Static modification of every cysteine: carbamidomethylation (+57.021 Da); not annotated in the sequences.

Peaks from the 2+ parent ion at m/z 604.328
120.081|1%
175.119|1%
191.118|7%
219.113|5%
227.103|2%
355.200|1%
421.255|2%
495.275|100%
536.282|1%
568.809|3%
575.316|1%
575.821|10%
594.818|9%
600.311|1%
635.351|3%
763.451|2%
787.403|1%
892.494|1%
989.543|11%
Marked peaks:
120.081  immonium F
175.119  y1+
191.118  a2+
219.113  b2+
227.103  int(PE)
355.200  int(PEK)
421.255  y3+
495.275  y8++
536.282  y4+
568.809  y9++
635.351  y5+
763.451  y6+
787.403  b7+
892.494  y7+
989.543  y8+
Best match: AFPEKVDFVR
Assignment confidence: high, 99%
PTMs: none
Measured neutral mass: 1206.641 Da
Residues whose order the peaks leave open: F8-V9

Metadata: Fragment ions were generated by HCD. Material: synthetic peptides.